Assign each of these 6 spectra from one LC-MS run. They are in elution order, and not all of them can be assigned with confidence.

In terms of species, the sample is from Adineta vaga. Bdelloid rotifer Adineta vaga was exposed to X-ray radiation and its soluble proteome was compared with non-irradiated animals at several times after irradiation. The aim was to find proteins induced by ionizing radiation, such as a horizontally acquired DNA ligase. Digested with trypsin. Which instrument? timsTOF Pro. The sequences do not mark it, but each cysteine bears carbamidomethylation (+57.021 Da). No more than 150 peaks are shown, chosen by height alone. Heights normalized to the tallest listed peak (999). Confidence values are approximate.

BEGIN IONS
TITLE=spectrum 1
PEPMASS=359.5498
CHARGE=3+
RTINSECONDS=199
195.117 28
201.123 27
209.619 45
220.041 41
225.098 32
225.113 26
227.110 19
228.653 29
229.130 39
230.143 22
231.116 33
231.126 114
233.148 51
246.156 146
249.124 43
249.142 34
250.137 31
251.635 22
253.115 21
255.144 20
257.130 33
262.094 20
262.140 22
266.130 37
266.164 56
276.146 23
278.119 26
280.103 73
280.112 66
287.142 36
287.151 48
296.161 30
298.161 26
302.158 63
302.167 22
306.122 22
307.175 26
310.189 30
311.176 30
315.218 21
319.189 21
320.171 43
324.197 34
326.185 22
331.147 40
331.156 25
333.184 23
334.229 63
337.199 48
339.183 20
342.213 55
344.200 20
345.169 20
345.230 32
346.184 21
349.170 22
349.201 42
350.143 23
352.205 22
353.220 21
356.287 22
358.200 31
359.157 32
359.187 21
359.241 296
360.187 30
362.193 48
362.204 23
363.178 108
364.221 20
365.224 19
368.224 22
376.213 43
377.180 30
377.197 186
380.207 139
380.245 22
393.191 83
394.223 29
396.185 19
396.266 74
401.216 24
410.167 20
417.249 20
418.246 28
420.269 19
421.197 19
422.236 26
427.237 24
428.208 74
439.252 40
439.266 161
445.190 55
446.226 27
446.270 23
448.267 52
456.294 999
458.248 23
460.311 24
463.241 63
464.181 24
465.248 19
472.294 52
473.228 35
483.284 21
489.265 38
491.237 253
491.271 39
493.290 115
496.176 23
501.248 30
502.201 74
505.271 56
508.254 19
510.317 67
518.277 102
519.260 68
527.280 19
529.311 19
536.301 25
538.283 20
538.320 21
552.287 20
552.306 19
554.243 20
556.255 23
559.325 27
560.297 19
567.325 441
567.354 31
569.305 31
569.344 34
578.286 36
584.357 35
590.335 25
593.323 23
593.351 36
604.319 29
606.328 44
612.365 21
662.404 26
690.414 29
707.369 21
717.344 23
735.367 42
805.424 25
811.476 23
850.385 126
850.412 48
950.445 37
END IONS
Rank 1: KHNLQPLAR 95%
Mods: none
Theoretical neutral mass: 1075.6251 Da
Bonds covered: 5 of 8
Precursor neutral mass: 1075.628 Da
Peak assignments: 246.156: y2+; 456.294: y4+; 228.653: y4++; 584.357: y5+; 811.476: y7+; 266.164: b2+; 380.207: b3+; 493.290: b4+; 311.176: b5++; 229.130: y2-NH3+; 342.213: y3-NH3+; 439.266: y4-NH3+; 567.325: y5-NH3+; 362.193: b3-H2O+; 363.178: b3-NH3+; 604.319: b5-NH3+; 352.205: a3+

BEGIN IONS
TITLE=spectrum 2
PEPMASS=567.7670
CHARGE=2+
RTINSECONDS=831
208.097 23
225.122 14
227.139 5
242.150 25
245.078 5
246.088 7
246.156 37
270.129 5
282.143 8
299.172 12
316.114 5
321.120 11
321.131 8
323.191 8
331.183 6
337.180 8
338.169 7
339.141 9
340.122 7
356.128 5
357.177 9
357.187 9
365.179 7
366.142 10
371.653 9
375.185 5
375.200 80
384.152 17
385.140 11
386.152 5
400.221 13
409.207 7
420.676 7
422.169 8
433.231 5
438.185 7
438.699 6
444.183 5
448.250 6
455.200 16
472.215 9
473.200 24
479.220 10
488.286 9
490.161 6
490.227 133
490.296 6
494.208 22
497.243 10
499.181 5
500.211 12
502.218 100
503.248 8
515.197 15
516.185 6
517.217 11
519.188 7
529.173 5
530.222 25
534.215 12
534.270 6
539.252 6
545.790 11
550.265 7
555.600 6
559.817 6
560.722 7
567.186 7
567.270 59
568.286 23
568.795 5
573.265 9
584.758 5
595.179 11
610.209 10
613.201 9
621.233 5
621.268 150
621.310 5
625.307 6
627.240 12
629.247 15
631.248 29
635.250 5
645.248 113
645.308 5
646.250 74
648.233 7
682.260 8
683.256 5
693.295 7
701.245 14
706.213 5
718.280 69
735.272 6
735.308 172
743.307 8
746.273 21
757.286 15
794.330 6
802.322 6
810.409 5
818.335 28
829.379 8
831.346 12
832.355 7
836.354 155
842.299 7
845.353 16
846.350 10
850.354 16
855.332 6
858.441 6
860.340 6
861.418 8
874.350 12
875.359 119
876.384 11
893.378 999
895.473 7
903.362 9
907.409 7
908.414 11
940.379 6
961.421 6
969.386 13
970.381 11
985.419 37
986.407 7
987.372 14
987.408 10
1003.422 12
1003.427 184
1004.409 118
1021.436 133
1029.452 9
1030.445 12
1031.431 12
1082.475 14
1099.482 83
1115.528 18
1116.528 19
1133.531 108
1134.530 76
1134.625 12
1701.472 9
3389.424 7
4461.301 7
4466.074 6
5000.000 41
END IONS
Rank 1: LQGTNMDEAR 99%
Mods: none
Theoretical neutral mass: 1133.5135 Da
Bonds covered: 8 of 9
Precursor neutral mass: 1133.519 Da
Peak assignments: 246.156: y2+; 375.200: y3+; 490.227: y4+; 621.268: y5+; 735.308: y6+; 836.354: y7+; 893.378: y8+; 1021.436: y9+; 242.150: b2+; 299.172: b3+; 400.221: b4+; 645.308: b6+; 357.187: y3-H2O+; 472.215: y4-H2O+; 473.200: y4-NH3+; 718.280: y6-NH3+; 818.335: y7-H2O+; 875.359: y8-H2O+; 438.185: y8-H2O++; 1003.427: y9-H2O+; 1004.409: y9-NH3+; 502.218: y9-H2O++; 225.122: b2-NH3+; 282.143: b3-NH3+; 497.243: b5-NH3+; 743.307: b7-NH3+; 1134.530: prec+; 245.078: internal DE; 316.114: internal DEA; 490.161: internal NMDE

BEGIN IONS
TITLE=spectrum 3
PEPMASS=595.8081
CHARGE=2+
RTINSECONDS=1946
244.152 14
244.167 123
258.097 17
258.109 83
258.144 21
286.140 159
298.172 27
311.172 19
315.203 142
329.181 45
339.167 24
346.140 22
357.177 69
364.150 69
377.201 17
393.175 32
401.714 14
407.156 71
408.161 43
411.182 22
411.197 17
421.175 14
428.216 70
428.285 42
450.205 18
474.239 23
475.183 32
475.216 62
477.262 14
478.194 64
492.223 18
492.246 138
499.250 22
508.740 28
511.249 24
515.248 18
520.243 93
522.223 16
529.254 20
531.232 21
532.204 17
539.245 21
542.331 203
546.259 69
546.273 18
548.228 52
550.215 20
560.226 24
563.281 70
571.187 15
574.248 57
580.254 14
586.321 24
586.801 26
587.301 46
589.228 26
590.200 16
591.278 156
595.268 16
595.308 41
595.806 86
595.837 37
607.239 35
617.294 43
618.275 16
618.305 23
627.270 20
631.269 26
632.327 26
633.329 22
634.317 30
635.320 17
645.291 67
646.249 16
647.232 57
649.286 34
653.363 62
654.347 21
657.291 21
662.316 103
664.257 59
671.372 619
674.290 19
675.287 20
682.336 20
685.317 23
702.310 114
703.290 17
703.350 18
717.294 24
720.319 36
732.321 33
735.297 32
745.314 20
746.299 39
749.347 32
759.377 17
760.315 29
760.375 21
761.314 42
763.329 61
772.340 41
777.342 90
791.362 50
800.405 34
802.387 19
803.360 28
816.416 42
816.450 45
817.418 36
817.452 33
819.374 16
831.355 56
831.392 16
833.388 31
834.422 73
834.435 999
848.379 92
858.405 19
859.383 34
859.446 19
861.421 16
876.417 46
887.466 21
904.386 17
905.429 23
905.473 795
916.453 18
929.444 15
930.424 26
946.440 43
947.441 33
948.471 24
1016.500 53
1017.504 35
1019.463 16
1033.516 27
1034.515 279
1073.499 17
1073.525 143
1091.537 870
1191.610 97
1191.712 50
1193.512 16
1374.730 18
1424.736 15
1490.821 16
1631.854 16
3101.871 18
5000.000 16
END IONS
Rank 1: VGEAYENIAPK 99%
Mods: none
Theoretical neutral mass: 1189.5979 Da
Bonds covered: 9 of 10
Precursor neutral mass: 1189.602 Da
Peak assignments: 244.167: y2+; 315.203: y3+; 428.285: y4+; 542.331: y5+; 671.372: y6+; 834.435: y7+; 905.473: y8+; 1034.515: y9+; 1091.537: y10+; 546.273: y10++; 286.140: b3+; 357.177: b4+; 520.243: b5+; 649.286: b6+; 763.329: b7+; 876.417: b8+; 298.172: y3-NH3+; 653.363: y6-H2O+; 654.347: y6-NH3+; 816.416: y7-H2O+; 887.466: y8-H2O+; 1016.500: y9-H2O+; 1073.525: y10-H2O+; 339.167: b4-H2O+; 631.269: b6-H2O+; 745.314: b7-H2O+; 746.299: b7-NH3+; 858.405: b8-H2O+; 859.383: b8-NH3+; 929.444: b9-H2O+; 930.424: b9-NH3+; 258.144: a3+; 329.181: a4+; 492.246: a5+; 586.801: prec-H2O++; 587.301: prec-NH3++; 595.806: prec++; 258.109: internal GEA; 346.140: internal EAY-H2O; 364.150: internal EAY; 407.156: internal YEN; 421.175: internal GEAY; 428.216: internal ENIA; 478.194: internal AYEN; 408.161: internal YEN 13C; 817.418: y7-H2O+ 13C; 1017.504: y9-H2O+ 13C

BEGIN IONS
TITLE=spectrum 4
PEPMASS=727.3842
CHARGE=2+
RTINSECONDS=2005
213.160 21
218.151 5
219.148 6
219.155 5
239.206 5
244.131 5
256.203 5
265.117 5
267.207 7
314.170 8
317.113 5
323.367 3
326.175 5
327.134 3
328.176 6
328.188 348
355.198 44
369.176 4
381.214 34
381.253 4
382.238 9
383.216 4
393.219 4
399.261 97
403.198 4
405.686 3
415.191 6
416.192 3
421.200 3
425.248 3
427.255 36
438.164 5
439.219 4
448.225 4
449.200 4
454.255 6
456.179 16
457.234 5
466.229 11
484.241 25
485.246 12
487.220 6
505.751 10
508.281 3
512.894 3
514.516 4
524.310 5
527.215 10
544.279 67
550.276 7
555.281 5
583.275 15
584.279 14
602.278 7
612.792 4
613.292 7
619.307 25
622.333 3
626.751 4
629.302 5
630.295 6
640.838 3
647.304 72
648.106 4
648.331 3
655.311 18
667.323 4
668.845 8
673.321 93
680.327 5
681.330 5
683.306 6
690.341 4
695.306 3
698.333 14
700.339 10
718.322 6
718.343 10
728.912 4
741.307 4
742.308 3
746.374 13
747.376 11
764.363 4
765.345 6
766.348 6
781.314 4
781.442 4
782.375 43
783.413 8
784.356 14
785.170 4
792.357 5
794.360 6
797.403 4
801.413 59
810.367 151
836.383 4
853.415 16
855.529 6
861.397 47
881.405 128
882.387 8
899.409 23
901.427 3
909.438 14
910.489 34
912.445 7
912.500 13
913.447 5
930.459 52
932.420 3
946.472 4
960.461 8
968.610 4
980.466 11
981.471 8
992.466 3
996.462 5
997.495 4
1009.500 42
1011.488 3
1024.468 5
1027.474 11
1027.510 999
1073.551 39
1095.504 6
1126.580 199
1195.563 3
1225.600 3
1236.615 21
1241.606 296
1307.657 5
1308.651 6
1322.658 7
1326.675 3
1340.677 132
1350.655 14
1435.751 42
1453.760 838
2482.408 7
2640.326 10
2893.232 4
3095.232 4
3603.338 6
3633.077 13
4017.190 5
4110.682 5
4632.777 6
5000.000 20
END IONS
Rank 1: LVDVPEKEYYAK 99%
Mods: none
Theoretical neutral mass: 1452.7500 Da
Bonds covered: 11 of 11
Precursor neutral mass: 1452.754 Da
Peak assignments: 218.151: y2+; 381.214: y3+; 544.279: y4+; 673.321: y5+; 801.413: y6+; 930.459: y7+; 1027.510: y8+; 1126.580: y9+; 1241.606: y10+; 1340.677: y11+; 213.160: b2+; 328.188: b3+; 427.255: b4+; 524.310: b5+; 781.442: b7+; 910.489: b8+; 1073.551: b9+; 1236.615: b10+; 1307.657: b11+; 655.311: y5-H2O+; 912.445: y7-H2O+; 1009.500: y8-H2O+; 505.751: y8-NH3++; 555.281: y9-NH3++; 612.792: y10-NH3++; 1322.658: y11-H2O+; 399.261: a4+; 1453.760: prec+; 314.170: internal VDV; 327.134: internal YY; 355.198: internal PEK; 438.164: internal EYY-H2O; 456.179: internal EYY; 484.241: internal PEKE; 527.215: internal EYYA; 647.304: internal PEKEY; 810.367: internal PEKEYY; 485.246: internal PEKE 13C; 913.447: y7-H2O+ 13C; 1308.651: b11+ 13C

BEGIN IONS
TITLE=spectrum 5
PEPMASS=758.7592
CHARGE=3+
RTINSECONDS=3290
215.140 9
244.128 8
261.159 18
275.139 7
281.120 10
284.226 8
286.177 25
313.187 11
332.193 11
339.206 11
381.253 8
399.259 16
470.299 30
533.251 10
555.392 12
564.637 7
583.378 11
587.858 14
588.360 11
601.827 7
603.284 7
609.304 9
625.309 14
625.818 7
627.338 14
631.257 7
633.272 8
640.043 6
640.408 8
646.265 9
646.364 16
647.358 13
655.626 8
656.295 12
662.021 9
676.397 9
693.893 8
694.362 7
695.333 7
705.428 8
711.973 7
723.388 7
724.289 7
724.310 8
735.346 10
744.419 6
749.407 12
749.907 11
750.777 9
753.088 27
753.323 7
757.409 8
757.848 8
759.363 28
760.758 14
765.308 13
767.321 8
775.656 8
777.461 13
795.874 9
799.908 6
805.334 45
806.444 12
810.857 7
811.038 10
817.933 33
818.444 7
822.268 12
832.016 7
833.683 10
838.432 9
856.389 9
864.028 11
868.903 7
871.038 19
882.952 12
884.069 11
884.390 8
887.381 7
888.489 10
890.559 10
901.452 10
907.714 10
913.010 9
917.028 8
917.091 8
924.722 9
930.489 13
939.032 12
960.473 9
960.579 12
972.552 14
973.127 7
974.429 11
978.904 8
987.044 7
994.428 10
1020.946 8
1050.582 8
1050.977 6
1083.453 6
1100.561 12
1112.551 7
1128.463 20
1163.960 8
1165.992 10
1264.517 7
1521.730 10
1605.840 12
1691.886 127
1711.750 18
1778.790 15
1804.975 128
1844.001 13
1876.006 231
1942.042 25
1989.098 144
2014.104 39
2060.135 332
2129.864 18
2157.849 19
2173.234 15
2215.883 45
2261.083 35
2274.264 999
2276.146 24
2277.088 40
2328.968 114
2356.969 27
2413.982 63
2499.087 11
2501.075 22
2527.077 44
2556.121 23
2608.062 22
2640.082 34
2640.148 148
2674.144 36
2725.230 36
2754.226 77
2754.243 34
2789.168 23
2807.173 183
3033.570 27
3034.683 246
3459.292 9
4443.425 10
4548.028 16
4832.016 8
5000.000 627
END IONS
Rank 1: TLAIAIGHLQRPDLEQSVANK 99%
Mods: none
Theoretical neutral mass: 2273.2492 Da
Bonds covered: 15 of 20
Precursor neutral mass: 2273.256 Da
Peak assignments: 261.159: y2+; 332.193: y3+; 646.364: y6+; 888.489: y8+; 1100.561: y10+; 749.407: y13++; 817.933: y14++; 1691.886: y15+; 1804.975: y16+; 1876.006: y17+; 1989.098: y18+; 2060.135: y19+; 2173.234: y20+; 215.140: b2+; 286.177: b3+; 399.259: b4+; 470.299: b5+; 583.378: b6+; 640.408: b7+; 777.461: b8+; 890.559: b9+; 587.858: b11++; 693.893: b13++; 1844.001: b17+; 2014.104: b19+; 244.128: y2-NH3+; 381.253: b4-H2O+; 806.444: b15-NH3++; 555.392: a6+; 753.088: prec-NH3+++; 2274.264: prec+; 588.360: b11++ 13C; 749.907: y13++ 13C

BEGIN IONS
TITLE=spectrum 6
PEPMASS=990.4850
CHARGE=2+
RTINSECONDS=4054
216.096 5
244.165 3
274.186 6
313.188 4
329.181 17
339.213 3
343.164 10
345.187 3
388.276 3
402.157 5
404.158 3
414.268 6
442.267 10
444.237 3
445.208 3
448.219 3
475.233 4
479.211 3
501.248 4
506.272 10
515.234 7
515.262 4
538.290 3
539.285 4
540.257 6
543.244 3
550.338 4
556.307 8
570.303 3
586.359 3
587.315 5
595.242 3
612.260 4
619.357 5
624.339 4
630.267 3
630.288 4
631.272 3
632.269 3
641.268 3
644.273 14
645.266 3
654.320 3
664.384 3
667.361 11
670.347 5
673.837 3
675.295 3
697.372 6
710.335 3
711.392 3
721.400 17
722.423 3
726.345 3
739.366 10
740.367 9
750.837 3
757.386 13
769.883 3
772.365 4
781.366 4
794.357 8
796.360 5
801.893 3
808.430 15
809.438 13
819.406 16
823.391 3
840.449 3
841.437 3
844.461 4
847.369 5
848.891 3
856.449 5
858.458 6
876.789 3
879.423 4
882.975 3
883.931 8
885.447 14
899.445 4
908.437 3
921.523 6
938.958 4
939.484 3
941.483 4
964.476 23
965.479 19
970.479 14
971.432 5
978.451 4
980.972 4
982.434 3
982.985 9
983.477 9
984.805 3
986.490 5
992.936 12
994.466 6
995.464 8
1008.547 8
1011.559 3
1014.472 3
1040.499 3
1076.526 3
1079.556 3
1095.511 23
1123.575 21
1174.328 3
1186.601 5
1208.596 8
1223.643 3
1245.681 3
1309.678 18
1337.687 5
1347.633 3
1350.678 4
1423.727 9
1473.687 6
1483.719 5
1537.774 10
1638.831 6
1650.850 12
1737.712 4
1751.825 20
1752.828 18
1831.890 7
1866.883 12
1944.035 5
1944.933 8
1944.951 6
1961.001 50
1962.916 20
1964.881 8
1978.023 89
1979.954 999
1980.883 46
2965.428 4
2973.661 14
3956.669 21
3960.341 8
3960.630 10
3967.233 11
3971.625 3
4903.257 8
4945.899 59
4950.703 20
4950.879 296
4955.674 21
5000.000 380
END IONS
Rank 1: LNDWDKITSLCEFNPK 65%; else INDWDKITSLCEFNPK 25%
The sequence fits with Ile and with Leu.
Precursor neutral mass: 1978.955 Da
Peak assignments (best match): 244.165: y2+; 794.357: y6+; 994.466: y8+; 1095.511: y9+; 1208.596: y10+; 819.406: y13++; 1866.883: y15+; 343.164: b3+; 644.273: b5+; 772.365: b6+; 885.447: b7+; 986.490: b8+; 1186.601: b10+; 673.837: b11++; 908.437: b15-H2O++; 1979.954: prec+; 995.464: y8+ 13C